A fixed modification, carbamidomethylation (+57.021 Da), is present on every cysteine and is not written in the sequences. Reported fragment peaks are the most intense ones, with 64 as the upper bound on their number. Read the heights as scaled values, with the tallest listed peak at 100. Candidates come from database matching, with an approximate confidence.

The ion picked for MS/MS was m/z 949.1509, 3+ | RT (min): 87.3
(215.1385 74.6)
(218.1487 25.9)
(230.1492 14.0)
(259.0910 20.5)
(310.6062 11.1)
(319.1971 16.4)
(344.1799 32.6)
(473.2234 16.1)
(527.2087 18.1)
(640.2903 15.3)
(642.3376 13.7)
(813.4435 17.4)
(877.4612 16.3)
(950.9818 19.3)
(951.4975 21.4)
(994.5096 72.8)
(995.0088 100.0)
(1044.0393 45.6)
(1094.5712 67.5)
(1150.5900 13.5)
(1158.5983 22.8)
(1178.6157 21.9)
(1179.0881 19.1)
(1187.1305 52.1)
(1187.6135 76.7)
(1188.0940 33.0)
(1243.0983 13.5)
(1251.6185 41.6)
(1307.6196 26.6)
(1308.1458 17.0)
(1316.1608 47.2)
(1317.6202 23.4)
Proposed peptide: TLEEGQTVSFEIVEGNRGPQAANVTKA
Certainty: 0.90
Other possibilities: n/a
Formula: C121H197N35O44
Calculated monoisotopic mass: 2844.4254 Da
Precursor mass error: +1.9 ppm
Backbone bonds with an ion: 12 of 26
Species: Bacillus atrophaeus
Measured neutral mass: 2844.431 Da
Residues the ladder does not order: T1-L2, E11-E14, G15-V24, K26-A27
Peak labels:
(215.1385 74.6) "b2"
(218.1487 25.9) "y2"
(230.1492 14.0) "internal TK"
(259.0910 20.5) "internal EE"
(310.6062 11.1) "unknown"
(319.1971 16.4) "y3"
(344.1799 32.6) "b3"
(473.2234 16.1) "b4"
(527.2087 18.1) "unknown"
(640.2903 15.3) "b6-H2O"
(642.3376 13.7) "y13++"
(813.4435 17.4) "unknown"
(877.4612 16.3) "y17++"
(950.9818 19.3) "y18++"
(951.4975 21.4) "unknown"
(994.5096 72.8) "y19++"
(995.0088 100.0) "y19++ isotope"
(1044.0393 45.6) "y20++"
(1094.5712 67.5) "y21++"
(1150.5900 13.5) "unknown"
(1158.5983 22.8) "y22++"
(1178.6157 21.9) "unknown"
(1179.0881 19.1) "unknown"
(1187.1305 52.1) "unknown"
(1187.6135 76.7) "unknown"
(1188.0940 33.0) "unknown"
(1243.0983 13.5) "y24-NH3++"
(1251.6185 41.6) "y24++"
(1307.6196 26.6) "y25-NH3++"
(1308.1458 17.0) "unknown"
(1316.1608 47.2) "y25++"
(1317.6202 23.4) "b12-NH3"

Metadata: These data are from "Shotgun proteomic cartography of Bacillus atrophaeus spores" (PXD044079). Material from Bacillus atrophaeus ATCC 9372 was analysed. Conditions of this sample: strain: ATCC 9372; material: spores; extract: SDS-PAGE single band, trypsin digest. Enzyme: trypsin. MS/MS acquired on Q Exactive HF.